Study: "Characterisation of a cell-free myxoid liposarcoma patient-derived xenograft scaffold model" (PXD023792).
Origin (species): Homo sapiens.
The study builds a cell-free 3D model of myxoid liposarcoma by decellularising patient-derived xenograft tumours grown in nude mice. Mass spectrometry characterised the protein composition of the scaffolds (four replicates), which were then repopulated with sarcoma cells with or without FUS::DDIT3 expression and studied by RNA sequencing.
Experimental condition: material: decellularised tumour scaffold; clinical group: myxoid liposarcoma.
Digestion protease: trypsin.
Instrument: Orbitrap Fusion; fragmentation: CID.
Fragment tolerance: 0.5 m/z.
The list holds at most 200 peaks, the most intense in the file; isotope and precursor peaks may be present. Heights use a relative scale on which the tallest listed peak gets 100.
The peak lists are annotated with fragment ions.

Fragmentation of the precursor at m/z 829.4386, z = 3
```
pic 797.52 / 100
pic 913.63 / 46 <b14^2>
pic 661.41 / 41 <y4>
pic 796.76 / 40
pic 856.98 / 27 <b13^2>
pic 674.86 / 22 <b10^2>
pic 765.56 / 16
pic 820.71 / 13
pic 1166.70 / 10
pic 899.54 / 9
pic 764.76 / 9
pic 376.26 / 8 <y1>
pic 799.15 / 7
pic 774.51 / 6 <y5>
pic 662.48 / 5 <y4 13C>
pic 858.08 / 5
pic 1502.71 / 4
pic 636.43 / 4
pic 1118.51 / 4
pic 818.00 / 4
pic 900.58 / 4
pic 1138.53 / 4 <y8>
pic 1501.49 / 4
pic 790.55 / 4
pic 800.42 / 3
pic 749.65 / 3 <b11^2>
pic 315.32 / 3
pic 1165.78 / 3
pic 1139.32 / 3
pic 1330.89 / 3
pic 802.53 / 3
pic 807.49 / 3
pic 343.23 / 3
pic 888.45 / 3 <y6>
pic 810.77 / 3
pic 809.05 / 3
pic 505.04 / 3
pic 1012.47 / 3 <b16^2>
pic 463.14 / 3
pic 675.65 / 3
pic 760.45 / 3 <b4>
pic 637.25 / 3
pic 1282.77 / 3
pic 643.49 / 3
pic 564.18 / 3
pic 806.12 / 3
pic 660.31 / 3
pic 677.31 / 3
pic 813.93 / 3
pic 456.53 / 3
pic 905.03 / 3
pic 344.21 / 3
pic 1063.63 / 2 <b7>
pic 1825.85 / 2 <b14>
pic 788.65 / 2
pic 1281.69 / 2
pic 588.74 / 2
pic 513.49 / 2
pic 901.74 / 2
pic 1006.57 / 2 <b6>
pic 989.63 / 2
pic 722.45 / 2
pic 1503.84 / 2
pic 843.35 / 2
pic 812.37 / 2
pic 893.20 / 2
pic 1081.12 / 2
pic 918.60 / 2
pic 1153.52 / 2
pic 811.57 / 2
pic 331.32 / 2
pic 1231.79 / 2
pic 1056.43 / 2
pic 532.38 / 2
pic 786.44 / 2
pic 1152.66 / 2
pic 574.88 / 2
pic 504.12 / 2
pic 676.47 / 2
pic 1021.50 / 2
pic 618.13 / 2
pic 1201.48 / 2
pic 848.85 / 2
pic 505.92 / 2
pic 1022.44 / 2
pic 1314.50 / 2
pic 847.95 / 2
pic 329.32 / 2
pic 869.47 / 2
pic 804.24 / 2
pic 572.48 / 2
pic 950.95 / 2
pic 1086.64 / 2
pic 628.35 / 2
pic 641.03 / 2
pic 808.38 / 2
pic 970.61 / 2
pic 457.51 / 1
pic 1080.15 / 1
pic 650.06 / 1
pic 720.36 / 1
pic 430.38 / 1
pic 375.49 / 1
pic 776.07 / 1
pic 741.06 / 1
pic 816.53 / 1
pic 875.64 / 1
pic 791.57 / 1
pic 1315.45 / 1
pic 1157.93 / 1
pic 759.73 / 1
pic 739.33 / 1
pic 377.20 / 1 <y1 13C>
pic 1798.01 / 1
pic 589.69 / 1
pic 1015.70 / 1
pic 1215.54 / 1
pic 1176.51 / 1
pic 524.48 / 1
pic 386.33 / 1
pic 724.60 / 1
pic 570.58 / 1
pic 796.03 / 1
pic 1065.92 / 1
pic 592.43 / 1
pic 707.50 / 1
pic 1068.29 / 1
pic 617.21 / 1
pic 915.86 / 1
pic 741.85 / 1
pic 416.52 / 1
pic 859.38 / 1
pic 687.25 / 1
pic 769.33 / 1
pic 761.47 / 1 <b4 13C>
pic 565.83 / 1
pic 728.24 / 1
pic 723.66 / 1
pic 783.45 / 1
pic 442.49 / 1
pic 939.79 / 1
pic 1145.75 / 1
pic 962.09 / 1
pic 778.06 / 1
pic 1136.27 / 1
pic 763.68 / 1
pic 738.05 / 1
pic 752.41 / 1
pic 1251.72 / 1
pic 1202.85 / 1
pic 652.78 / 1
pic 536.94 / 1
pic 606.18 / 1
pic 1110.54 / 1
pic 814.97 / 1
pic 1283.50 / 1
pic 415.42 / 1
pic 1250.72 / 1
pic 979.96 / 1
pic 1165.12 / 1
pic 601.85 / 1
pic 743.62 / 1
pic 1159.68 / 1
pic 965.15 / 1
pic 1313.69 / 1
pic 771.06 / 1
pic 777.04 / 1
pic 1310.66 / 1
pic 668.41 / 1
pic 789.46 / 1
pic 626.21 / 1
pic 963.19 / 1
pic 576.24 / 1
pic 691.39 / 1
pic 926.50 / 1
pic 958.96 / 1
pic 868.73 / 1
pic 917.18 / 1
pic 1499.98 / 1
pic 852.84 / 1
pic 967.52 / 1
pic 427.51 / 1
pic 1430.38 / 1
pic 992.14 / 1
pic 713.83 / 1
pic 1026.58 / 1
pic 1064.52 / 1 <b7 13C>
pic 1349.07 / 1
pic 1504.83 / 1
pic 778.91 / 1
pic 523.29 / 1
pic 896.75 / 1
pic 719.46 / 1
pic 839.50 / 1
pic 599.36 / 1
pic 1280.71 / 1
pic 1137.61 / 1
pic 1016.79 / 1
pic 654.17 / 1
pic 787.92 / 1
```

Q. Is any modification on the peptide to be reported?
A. Yes, list a TMT 6/10/11-plex tag on the N-terminus, methylthio (MMTS) blocking on C11 and a TMT 6/10/11-plex tag on K18.

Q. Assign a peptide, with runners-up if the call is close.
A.
1. [TMT6plex]-RYPNVFGIGDC[Methylthio]TNLPTSK[TMT6plex] [99%]

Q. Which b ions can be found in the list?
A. b4, b6, b7, b10, b11, b13, b14 and b16.